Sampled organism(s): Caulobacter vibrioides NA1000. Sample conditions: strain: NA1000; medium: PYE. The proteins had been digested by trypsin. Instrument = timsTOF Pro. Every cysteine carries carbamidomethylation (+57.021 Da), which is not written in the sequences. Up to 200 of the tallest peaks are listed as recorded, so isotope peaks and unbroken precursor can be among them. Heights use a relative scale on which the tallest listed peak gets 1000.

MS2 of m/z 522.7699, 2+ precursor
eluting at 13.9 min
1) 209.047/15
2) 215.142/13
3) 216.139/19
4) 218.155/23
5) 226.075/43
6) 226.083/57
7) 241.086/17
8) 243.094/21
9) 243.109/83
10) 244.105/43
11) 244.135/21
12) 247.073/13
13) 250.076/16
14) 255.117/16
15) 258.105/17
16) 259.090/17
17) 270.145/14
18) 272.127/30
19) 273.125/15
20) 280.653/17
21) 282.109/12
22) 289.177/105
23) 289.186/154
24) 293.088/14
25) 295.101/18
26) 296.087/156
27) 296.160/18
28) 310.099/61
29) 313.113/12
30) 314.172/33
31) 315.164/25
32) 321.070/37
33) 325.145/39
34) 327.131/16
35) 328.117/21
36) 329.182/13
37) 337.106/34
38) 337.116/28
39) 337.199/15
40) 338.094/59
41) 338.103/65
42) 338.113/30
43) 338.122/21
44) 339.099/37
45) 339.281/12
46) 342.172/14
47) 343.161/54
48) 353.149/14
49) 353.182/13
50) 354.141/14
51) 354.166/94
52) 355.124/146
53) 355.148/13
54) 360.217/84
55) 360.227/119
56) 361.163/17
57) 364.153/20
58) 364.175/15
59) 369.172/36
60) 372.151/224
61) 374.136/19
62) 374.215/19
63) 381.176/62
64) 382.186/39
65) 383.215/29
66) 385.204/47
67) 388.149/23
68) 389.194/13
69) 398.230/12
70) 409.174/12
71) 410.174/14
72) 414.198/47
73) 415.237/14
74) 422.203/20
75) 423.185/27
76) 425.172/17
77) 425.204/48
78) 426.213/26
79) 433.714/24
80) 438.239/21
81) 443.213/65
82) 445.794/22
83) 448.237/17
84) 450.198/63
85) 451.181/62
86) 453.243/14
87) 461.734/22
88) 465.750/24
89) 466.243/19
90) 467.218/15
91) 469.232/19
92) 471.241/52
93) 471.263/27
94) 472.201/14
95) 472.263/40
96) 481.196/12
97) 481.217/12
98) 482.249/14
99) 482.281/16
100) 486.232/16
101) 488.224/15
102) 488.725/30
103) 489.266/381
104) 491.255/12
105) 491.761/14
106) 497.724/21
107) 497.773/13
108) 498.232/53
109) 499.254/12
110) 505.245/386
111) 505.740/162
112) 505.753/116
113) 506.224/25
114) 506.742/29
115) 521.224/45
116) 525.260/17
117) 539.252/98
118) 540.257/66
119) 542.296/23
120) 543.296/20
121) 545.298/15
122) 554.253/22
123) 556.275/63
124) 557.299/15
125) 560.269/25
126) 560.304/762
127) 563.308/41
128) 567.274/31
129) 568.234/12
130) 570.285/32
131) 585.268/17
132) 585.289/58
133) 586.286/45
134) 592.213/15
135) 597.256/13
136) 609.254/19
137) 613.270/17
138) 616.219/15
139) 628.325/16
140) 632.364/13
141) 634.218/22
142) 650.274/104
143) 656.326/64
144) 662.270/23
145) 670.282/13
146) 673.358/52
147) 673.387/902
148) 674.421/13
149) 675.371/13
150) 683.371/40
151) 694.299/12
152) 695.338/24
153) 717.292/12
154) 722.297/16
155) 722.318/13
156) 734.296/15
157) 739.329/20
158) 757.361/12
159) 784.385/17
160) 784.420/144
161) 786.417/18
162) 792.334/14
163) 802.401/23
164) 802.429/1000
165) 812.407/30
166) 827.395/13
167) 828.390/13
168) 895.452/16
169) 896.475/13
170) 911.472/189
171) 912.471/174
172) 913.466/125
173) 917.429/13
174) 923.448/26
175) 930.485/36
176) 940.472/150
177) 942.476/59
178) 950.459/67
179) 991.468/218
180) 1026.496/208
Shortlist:
1. NQELAEAAAK, 99%
Theoretical neutral mass: 1043.5247 Da; Error: +0.5 ppm; Explained intensity: 45%; Bond coverage: 8 of 9; Protein: Methyl-accepting chemotaxis protein (CCNA_00348, A0A0H3C535); Position in protein: 283-292; Order taken from the database: A9-K10
Annotated peaks:
y3: 289.19
y4: 360.23
y5: 489.27
y6: 560.30
y6²⁺: 280.65
y7: 673.39
y7²⁺: 337.20
y8: 802.43
y9: 930.49
y9²⁺: 465.75
b2: 243.11
b3: 372.15
b5: 556.28
b8: 827.40
y5-H2O: 471.26
y6-H2O: 542.30
y8-H2O: 784.42
b2-NH3: 226.08
b3-H2O: 354.14
b3-NH3: 355.12
b4-H2O: 467.22
b5-NH3: 539.25
b7-NH3: 739.33
int(ELA-H2O): 296.16
int(ELA): 314.17
int(AEAA): 343.16
int(LAEA): 385.20
int(ELAE): 443.21
b5-NH3 M+1: 540.26
b8 M+1: 828.39